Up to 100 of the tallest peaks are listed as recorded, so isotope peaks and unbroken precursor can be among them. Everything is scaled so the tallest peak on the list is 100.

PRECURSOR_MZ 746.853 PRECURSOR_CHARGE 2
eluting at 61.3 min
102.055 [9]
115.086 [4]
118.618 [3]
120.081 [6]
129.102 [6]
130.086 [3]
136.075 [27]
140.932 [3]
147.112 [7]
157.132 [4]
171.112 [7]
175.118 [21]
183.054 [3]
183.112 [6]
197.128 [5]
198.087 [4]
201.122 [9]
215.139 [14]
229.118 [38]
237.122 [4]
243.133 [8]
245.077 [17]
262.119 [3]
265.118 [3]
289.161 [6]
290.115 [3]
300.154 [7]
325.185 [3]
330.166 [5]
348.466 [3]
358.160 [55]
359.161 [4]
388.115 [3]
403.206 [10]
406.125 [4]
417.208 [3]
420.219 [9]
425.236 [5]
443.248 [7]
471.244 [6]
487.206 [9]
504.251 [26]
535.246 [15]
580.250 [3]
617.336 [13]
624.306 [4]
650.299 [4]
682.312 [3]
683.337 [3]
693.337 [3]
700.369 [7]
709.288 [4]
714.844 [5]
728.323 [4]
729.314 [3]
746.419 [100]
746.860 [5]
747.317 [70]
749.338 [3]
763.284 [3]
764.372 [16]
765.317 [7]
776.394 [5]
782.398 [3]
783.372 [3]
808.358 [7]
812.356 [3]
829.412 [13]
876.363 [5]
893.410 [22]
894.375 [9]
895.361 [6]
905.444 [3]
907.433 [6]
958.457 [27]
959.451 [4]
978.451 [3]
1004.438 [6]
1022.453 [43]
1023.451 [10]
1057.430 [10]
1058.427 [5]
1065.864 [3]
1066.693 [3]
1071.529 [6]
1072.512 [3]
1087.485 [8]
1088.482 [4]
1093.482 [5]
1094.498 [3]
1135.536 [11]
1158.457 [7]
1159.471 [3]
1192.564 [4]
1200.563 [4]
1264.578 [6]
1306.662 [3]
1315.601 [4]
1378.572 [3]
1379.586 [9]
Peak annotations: {"358.160": "b3", "1022.453": "y8", "229.118": "b2", "958.457": "y8-CH4SO", "504.251": "y4", "893.410": "y7", "175.118": "y1", "245.077": "int(DE)", "764.372": "y6", "215.139": "int(LT)", "617.336": "y5", "829.412": "y7-CH4SO", "1135.536": "y9", "403.206": "y3", "1023.451": "y8 13C", "201.122": "a2", "102.055": "imm. E", "243.133": "int(EI)", "443.248": "a4", "700.369": "y6-CH4SO", "471.244": "b4", "289.161": "y2", "1264.578": "y10", "1004.438": "y8-H2O", "714.844": "p-CH4SO++", "330.166": "a3", "197.128": "int(LT-H2O)", "876.363": "b7", "406.125": "int(EEM(ox))", "1315.601": "y11-CH4SO", "359.161": "b3 13C", "388.115": "int(EEM(ox)-H2O)"}
Candidate: IDEIEEM(ox)LTNNR
Reliability: 99%
Also possible: none found
Chemical formula: C60H101N17O25S
Theoretical neutral mass: 1491.6875 Da
Bonds covered: 10 of 11
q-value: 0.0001
Source protein: NADH dehydrogenase [ubiquinone] iron-sulfur protein 2 (AXG93_3036s1170, A0A176W783)
Residues: 260-271
Protein's organism: Marchantia polymorpha
Residues whose order the peaks leave open: I1-D2

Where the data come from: Sample: Marchantia polymorpha. Sample details: run type: fraction series; material: thallus with rhizoids; pooled conditions: Tak-1, Tak-2, Mpfer-1, Mpmri-1; extract: strong cation exchange fractionation; fraction: SCX fraction 6. The proteins were cleaved with trypsin. Note that the data were acquired on Q Exactive Plus with HCD fragmentation.